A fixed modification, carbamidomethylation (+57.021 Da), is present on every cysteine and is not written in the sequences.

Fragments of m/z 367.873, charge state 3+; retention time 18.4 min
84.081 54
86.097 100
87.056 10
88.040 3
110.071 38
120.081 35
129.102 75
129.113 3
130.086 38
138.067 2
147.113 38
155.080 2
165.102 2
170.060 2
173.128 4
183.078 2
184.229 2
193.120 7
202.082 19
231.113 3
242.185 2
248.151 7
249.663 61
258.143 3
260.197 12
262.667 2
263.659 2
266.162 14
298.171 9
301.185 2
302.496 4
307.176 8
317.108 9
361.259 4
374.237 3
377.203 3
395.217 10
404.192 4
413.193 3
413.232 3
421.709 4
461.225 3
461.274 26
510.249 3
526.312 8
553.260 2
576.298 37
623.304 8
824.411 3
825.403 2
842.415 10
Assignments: {"y1": 147.113, "y2": 260.197, "y3": 374.237, "y4": 461.274, "y5": 576.298, "b2": 266.162, "b3": 413.232, "b4": 526.312, "b4^2": 263.659, "b7": 842.415, "b7^2": 421.709, "y1-18": 129.102, "y1-17": 130.086, "y2-18": 242.185, "b2-18": 248.151, "b3-18": 395.217, "b7-18": 824.411, "b7-17": 825.403, "b7-17^2": 413.193, "int(SN)": 202.082, "int(DSN)": 317.108, "imm. K-17": 84.081, "imm. L/I": 86.097, "imm. N": 87.056, "imm. D": 88.040, "imm. H": 110.071, "imm. F": 120.081}
Proposed peptides:
1. HKFLDSNIK (0.99)
Formula: C50H80N14O14; Explained intensity: 79%; Source protein: Apolipoprotein B-100 (APOB, P04114); Taxon: Homo sapiens; Observed mass: 1100.597 Da; Order not fixed by the main ion series: H1-K2

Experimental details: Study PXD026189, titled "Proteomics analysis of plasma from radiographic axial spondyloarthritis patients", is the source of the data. The sample comes from Homo sapiens. Proteins were cut into peptides with trypsin. MS instrument: Q Exactive HF.